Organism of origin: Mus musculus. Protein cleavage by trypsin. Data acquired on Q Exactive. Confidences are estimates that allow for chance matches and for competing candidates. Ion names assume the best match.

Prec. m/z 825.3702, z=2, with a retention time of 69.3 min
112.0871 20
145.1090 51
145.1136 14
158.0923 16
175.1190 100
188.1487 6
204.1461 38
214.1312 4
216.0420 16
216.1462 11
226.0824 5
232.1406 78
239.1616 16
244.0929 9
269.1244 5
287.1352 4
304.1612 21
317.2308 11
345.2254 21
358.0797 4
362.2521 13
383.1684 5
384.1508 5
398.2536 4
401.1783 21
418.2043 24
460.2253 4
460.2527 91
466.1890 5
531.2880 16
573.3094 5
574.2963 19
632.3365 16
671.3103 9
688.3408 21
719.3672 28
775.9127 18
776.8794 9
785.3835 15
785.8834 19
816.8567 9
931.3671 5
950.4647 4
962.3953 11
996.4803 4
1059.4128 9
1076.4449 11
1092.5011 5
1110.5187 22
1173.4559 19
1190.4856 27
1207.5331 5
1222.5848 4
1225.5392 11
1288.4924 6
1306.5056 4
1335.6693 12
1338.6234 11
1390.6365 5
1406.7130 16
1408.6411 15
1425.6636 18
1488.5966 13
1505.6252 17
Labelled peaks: 175.1190 = y1, 304.1612 = y2, 418.2043 = y3, 531.2880 = y4, 632.3365 = y5, 719.3672 = y6, 962.3953 = y7, 1076.4449 = y8, 1190.4856 = y9, 232.1406 = b1, 345.2254 = b2, 460.2527 = b3, 574.2963 = b4, 688.3408 = b5, 931.3671 = b6, 158.0923 = y1-NH3, 287.1352 = y2-NH3, 401.1783 = y3-NH3, 1059.4128 = y8-NH3, 1173.4559 = y9-NH3, 1288.4924 = y10-NH3, 671.3103 = b5-NH3, 204.1461 = a1, 317.2308 = a2, 816.8567 = p-NH3²⁺, 226.0824 = int NE-H2O, 244.0929 = int NE, 358.0797 = int NY[Phospho], 112.0871 = Imm-R-NH3, 216.0420 = Imm-Y(ph), 145.1090 = intact tag
Hits:
1. [iTRAQ4plex]-SLDNNY[Phospho]STLNER (very high)
Chemical formula: C62[13C]3H105N19[15N]O28P | Theoretical neutral mass: 1648.7216 Da | Error: +2.6 ppm | Bond coverage: 11 of 11 | Protein's organism: Mus musculus | Precursor neutral mass: 1648.726 Da